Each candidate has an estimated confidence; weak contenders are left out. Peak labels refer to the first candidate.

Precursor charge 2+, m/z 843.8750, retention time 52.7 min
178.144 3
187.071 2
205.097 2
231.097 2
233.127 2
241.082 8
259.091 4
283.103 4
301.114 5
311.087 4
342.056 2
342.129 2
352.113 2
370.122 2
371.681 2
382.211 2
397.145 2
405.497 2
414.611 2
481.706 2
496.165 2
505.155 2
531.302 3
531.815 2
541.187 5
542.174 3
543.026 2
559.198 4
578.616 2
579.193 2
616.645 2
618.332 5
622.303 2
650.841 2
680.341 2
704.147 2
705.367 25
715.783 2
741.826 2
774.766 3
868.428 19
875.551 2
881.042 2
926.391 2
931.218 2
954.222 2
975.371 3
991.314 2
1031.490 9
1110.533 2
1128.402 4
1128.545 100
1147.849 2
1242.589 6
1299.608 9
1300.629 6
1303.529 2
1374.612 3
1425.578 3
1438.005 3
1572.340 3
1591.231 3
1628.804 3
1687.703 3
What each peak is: y1 205.097; y4 531.302; y5 618.332; y6 705.367; y7 868.428; y8 1031.490; y9 1128.545; y10 1242.589; y11 1299.608; b2 259.091; b5 559.198; b13++ 741.826; y9-H2O 1110.533; b2-H2O 241.082; b3-H2O 370.122; b5-H2O 541.187; b5-NH3 542.174; a2 231.097; internal-EG 187.071; internal-EGN-H2O 283.103; internal-EGN 301.114
Likeliest peptide: EEEGNPYYSSARVW [0.99]
Chemical formula: C75H103N19O26
Matched intensity: 68%
Bonds covered: 10 of 13
Source protein: Methylcrotonoyl-CoA carboxylase beta chain, mitochondrial (MCCC2, Q9HCC0)
Organism: Homo sapiens
Observed mass: 1685.735 Da

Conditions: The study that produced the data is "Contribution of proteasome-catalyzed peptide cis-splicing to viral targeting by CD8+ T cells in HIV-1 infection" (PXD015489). Biological source: Homo sapiens. Conditions of this sample: strain: C8166; material: T cell line cells; treatment: HIV-1 IIIB infection; extract: HLA class I-bound peptides (W6/32 immunoprecipitation). The spectra come from peptides that were not subjected to protease digestion. Tandem mass spectra were obtained on Orbitrap Fusion Lumos.